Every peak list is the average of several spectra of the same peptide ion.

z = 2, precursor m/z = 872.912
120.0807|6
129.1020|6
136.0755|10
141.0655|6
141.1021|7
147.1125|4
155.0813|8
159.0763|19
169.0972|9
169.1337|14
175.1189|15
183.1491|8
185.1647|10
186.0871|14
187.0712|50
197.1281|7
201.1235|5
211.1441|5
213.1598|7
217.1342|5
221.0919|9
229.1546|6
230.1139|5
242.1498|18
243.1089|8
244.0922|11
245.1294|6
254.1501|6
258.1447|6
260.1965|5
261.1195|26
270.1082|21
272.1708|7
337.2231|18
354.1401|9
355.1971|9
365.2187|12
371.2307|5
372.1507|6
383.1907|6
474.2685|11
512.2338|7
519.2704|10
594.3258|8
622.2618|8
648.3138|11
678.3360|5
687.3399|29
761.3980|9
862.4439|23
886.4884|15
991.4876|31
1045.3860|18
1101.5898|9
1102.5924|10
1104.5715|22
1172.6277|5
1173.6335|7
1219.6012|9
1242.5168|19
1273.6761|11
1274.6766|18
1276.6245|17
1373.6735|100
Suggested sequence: GEGQPGDIETLEQLCR
Posterior probability: 99%
PTMs: none
Molecular formula: C71H117N21O28S
Order not shown by the fragments: G1-E2, Q13-C15
Peaks accounted for:
| m/z | ion |
|---|---|
| 175.1189 | y1 |
| 519.2704 | y4 |
| 648.3138 | y5 |
| 761.3980 | y6 |
| 862.4439 | y7 |
| 991.4876 | y8 |
| 1104.5715 | y9 |
| 1219.6012 | y10 |
| 1276.6245 | y11 |
| 1373.6735 | y12 |
| 687.3399 | y12++ |
| 187.0712 | b2 |
| 244.0922 | b3 |
| 372.1507 | b4 |
| 678.3360 | y12-H2O++ |
| 354.1401 | b4-H2O |
| 159.0763 | a2 |
| 155.0813 | int PG |
| 186.0871 | int GQ |
| 242.1498 | int QL |
| 270.1082 | int PGD |
| 383.1907 | int PGDI |
| 512.2338 | int PGDIE |

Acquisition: The origin of the sample is Escherichia coli. The peptide ions were fragmented by HCD.